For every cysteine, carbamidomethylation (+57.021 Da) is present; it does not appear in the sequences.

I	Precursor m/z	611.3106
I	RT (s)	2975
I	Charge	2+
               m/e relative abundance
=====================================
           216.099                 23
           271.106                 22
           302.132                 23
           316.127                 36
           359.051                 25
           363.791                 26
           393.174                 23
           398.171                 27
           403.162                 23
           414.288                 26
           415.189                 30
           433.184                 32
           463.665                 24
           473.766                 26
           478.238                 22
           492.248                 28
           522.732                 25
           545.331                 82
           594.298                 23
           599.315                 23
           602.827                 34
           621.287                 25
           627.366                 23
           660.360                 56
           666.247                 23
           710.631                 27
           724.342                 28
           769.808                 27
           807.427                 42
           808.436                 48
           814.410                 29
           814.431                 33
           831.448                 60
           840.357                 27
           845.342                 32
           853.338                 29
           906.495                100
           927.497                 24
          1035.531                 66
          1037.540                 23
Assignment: WEVFDGTVIR
Posterior probability: 0.99
Monoisotopic mass: 1220.6190 Da
Precursor mass error: -10.1 ppm
Matched intensity: 31%
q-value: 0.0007
Specificity: one end was not made by the enzyme
Order not shown by the fragments: G6-R10
Marked peaks: b2 = 316.127 | b3 = 415.189 | y5 = 545.331 | y6 = 660.360 | y7 = 807.427 | y8 = 906.495 | y9 = 1035.531

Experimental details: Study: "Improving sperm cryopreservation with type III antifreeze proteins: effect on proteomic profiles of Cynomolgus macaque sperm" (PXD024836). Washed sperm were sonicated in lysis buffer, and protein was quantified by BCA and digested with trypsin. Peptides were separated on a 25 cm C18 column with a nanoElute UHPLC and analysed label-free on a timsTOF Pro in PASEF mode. Sample conditions: organism: Macaca fascicularis; material: sperm. The proteins underwent trypsin digestion. Data acquired on timsTOF Pro.